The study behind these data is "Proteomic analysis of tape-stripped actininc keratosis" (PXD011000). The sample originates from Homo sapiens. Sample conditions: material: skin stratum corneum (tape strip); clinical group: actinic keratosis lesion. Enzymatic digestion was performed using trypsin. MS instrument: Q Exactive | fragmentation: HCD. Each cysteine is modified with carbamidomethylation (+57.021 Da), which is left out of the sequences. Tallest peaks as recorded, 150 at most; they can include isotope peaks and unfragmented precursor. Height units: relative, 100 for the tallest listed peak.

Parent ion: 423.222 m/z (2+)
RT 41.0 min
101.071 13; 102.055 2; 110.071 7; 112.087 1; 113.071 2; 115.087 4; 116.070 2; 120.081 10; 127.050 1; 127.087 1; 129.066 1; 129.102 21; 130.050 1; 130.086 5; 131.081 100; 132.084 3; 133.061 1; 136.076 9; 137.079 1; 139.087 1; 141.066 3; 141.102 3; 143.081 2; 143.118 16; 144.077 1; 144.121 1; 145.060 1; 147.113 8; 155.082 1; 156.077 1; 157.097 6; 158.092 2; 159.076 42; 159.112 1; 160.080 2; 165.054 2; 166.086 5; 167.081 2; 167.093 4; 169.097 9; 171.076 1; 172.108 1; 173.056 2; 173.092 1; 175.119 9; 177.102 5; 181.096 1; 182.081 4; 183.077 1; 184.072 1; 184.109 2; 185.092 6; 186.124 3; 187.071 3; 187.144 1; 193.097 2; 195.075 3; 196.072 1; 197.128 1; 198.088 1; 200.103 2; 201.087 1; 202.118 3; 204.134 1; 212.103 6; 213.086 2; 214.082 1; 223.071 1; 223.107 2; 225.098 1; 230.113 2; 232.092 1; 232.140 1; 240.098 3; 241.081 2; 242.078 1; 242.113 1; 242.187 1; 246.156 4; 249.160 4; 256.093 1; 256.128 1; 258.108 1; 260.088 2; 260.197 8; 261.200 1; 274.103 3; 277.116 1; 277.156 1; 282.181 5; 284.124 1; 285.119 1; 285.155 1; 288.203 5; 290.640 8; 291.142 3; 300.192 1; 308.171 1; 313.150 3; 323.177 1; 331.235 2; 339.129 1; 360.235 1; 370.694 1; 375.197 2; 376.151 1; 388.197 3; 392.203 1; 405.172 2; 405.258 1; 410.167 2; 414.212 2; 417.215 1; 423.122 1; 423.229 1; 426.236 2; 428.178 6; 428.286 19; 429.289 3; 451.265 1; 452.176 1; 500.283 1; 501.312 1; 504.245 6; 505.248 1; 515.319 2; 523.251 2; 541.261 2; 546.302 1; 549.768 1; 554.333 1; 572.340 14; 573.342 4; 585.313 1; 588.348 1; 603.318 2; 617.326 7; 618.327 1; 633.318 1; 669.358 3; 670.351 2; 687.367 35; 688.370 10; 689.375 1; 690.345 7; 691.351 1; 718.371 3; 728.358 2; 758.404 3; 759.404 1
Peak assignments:
* 147.113 = y1 +K
* 260.197 = y2 +L
* 331.235 = y3 +A
* 428.286 = y4 +P
* 515.319 = y5 +S
* 572.340 = y6 +G
* 687.367 = y7 +D
* 758.404 = y8 +A
* 159.076 = b2 +SA
* 274.103 = b3 +D
* 129.102 = y1-H2O
* 130.086 = y1-NH3
* 242.187 = y2-H2O
* 249.160 = y5-H2O++
* 554.333 = y6-H2O
* 669.358 = y7-H2O
* 141.066 = b2-H2O
* 256.093 = b3-H2O
* 131.081 = a2
* 414.212 = precursor-H2O++
* 127.050 = int(GS-H2O)
* 141.102 = int(PA-CO)
* 145.060 = int(GS)
* 157.097 = int(SP-CO)
* 167.081 = int(SP-H2O)
* 169.097 = int(PA)
* 173.056 = int(DG)
* 185.092 = int(SP)
* 187.071 = int(AD)
* 242.078 = int(DGS-H2O)
* 242.113 = int(GSP)
* 256.128 = int(SPA)
* 260.088 = int(DGS)
* 282.181 = int(PAL)
* 313.150 = int(GSPA)
* 132.084 = a2 iso1
* 160.080 = b2 iso1
* 261.200 = y2 iso1
* 429.289 = y4 iso1
* 573.342 = y6 iso1
* 688.370 = y7 iso1
* 689.375 = y7 iso2
* 759.404 = y8 iso1
Putative peptide: SADGSPALK
Reliability: 0.99
Next best: n/a
Chemical formula: C35H60N10O14
Calculated monoisotopic mass: 844.4290 Da
Share of listed intensity explained: 57%
Bonds covered: 8 of 8
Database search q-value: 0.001
From protein: Glutathione synthetase (GSS, P48637)
Species: Homo sapiens
Measured neutral mass: 844.429 Da
Order not fixed by the main ion series: none